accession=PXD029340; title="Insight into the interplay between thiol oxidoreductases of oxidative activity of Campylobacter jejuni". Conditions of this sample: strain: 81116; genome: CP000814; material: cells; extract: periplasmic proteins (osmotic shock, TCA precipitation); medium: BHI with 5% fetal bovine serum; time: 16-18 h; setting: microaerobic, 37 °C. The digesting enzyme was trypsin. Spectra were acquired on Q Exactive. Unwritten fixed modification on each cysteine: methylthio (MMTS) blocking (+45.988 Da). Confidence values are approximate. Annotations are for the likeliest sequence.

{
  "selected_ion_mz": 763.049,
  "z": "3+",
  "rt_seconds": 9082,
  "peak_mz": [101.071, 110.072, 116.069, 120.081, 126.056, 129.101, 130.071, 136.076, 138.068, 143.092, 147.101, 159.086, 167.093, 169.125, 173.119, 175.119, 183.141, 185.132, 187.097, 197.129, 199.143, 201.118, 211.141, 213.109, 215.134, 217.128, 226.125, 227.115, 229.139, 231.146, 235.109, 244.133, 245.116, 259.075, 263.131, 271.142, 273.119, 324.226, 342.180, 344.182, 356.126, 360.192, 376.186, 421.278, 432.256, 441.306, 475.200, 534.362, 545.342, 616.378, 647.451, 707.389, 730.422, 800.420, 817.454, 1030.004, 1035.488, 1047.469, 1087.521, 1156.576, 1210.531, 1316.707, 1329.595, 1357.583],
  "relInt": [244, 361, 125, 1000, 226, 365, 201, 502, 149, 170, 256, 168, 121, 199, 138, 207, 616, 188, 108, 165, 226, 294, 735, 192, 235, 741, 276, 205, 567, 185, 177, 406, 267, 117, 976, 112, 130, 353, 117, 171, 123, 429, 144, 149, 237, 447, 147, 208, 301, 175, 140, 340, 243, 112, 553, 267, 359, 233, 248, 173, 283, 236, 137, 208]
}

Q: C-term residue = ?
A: It is arginine (R).

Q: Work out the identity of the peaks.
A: 175.119: y1 +R, 432.256: y4 +ISG, 545.342: y5 +I, 616.378: y6 +A, 730.422: y7 +N, 817.454: y8 +S, 1030.004: y18^2, 1087.521: y19^2 +D, 1047.469: b9, 1210.531: b10 +Y, 1357.583: b11 +F, 800.420: y8-NH3, 273.119: internal-SNA, 120.081: imm F, 136.076: imm Y

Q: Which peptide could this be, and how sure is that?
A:
1. IDADFDRVDYFISNAIISGR (0.99)

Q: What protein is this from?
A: Enoyl-ACP reductase (AA929_08195, A0A5T1SKC1), residues 80 to 99 (not unique: other genes encoding it, 9).